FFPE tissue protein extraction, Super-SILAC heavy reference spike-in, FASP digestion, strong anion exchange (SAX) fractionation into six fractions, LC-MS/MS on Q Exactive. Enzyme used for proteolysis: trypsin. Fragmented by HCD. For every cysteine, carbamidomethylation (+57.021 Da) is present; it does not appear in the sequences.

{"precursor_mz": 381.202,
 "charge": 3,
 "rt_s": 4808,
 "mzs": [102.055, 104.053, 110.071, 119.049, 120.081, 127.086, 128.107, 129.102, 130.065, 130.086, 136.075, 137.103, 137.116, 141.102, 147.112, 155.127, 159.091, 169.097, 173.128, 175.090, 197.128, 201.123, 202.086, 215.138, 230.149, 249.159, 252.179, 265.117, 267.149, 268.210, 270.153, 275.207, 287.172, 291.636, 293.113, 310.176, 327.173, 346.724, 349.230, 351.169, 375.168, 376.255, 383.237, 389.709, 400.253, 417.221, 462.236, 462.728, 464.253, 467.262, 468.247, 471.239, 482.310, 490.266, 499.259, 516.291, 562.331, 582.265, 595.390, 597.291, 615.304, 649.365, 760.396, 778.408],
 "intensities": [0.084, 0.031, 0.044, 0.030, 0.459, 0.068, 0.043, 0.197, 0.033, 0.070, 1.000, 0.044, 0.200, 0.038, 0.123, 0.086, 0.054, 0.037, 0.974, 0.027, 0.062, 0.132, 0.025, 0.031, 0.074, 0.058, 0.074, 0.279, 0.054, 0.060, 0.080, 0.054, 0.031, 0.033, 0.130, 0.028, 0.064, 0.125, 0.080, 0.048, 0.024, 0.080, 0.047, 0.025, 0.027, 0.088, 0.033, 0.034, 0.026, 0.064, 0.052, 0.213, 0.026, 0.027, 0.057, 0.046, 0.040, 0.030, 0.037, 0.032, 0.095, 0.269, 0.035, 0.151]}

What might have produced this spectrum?
SLYESWTKK, 0.99

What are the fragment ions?
102.055 -> E immonium, 129.102 -> y1-18, 130.086 -> y1-17, 136.075 -> Y immonium, 147.112 -> y1, 159.091 -> W immonium, 173.128 -> a2, 201.123 -> b2, 230.149 -> TK internal, 265.117 -> YE-28 internal, 275.207 -> y2, 293.113 -> YE internal, 375.168 -> SWT internal, 376.255 -> y3, 389.709 -> y6(2+), 462.236 -> y7-18(2+), 462.728 -> y7-17(2+), 471.239 -> y7(2+), 562.331 -> y4, 649.365 -> y5, 760.396 -> y6-18, 778.408 -> y6

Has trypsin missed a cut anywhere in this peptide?
Yes; the enzyme missed 1, after K8.

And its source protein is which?
Putative N-acetylated-alpha-linked acidic dipeptidase (FOLH1B, Q9HBA9), residues 184 to 192 (other genes whose proteins hold it: 1).

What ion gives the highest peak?
mz=136.075; ion=Y immonium; description=the immonium ion of tyrosine